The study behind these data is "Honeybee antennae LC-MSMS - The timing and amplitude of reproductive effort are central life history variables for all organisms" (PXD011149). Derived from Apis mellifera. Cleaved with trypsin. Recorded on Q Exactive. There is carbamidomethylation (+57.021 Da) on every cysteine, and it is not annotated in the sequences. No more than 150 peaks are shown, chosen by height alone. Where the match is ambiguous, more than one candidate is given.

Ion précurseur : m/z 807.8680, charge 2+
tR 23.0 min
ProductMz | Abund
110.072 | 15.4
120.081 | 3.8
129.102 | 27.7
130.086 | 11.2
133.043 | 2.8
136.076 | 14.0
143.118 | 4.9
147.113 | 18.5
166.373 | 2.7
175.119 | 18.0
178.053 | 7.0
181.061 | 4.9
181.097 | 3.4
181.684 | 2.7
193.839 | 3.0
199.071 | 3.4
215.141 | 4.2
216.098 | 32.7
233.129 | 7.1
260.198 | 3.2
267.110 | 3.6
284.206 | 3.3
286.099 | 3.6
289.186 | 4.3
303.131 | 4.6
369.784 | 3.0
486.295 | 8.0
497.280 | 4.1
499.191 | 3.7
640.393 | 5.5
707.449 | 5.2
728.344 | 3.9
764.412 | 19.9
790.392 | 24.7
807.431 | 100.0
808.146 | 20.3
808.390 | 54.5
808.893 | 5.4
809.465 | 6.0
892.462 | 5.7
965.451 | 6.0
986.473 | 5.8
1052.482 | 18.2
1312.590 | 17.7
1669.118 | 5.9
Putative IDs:
1. SQSPYSDYNSPEIK | secure
Elemental formula: C70H103N17O27
Mass error: +0.3 ppm
Cleavages seen: 7 of 13
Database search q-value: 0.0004
Protein: HBS1-like protein isoform X1 (LOC551269, A0A7M7IXE6)
Position in protein: 225-238
Taxon: Apis mellifera
Interpreted peaks:
m/z 129.102: y1-18
m/z 130.086: y1-17
m/z 136.076: Imm-Y
m/z 147.113: y1
m/z 199.071: b2-17
m/z 216.098: b2
m/z 260.198: y2
m/z 286.099: b3-17
m/z 303.131: b3
m/z 486.295: y4
m/z 965.451: y8
m/z 1052.482: y9
m/z 1312.590: y11